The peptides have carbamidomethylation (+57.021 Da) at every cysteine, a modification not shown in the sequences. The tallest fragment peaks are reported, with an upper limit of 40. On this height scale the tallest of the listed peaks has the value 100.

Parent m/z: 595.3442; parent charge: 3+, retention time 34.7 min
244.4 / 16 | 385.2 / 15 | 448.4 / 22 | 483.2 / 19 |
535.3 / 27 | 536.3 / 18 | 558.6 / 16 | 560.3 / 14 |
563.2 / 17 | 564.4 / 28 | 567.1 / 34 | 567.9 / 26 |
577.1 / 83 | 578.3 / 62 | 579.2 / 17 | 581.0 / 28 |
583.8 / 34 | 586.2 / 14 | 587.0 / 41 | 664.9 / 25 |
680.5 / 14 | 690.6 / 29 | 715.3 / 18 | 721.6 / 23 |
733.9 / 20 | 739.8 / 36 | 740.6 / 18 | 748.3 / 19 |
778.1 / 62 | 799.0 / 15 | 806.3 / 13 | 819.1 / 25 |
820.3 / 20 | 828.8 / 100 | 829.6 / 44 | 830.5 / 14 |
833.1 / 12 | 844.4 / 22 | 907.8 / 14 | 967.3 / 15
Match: KTIIFITHDLNEALR (99%)
Bond coverage: 6 of 14
Measured neutral mass: 1783.011 Da
Residues the ladder does not order: F5-T7, H8-D9, L10-R15
Fragment matches: 664.9 [y11²⁺], 715.3 [y6], 721.6 [y12²⁺], 778.1 [y13²⁺], 828.8 [y14²⁺], 967.3 [y8]

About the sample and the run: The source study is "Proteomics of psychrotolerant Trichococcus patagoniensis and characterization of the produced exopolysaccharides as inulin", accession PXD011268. Sample origin: Trichococcus patagoniensis. Conditions of this sample: strain: DSM 18806T; material: cells; treatment: growth at 0 °C; extract: French press lysate, in-gel tryptic digest; fraction: gel slice c. Proteolysis: trypsin. Tandem mass spectra were obtained on LTQ Orbitrap by means of CID fragmentation. Expect fragment mass errors of up to 0.5 m/z.